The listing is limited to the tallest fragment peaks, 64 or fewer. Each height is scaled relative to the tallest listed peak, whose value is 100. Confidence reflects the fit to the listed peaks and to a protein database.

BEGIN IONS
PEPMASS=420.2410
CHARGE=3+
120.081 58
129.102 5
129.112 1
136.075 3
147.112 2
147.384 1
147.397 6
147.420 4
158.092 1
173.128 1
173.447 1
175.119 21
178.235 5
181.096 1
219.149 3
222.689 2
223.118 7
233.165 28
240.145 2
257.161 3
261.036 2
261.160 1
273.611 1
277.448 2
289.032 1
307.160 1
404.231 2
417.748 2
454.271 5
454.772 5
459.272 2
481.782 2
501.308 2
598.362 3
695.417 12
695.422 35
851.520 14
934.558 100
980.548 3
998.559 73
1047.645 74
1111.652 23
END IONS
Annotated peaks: 120.08 (immonium F); 158.09 (y1-NH3); 175.12 (y1); 233.17 (a2); 257.16 (y2-NH3); 261.16 (b2); 417.75 (y7-NH3^2); 501.31 (y4); 598.36 (y5); 695.42 (y6); 851.52 (y7); 934.56 (y8-CH4SO); 998.56 (y8); 1047.65 (y9-CH4SO); 1111.65 (y9)
Leading candidate: FIM(+15.99)RPPQVVR [0.99]
Modified residues: oxidation on M3; Calculated monoisotopic mass: 1257.7016 Da; Precursor mass error: -0.3 ppm; Explained intensity: 84%; Neutral mass: 1257.701 Da

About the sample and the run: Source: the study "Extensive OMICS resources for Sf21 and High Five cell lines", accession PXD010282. Organisms in this study: Spodoptera frugiperda and Trichoplusia ni. Experimental condition: strain: High Five; material: cells; extract: tryptic peptides, high pH reversed-phase prefractionated; method: MaxQuant Andromeda peak list, HCD FTMS. The proteins had been digested by trypsin. The peak lists were processed by MaxQuant, which moves fragments of known charge to their 1+ m/z.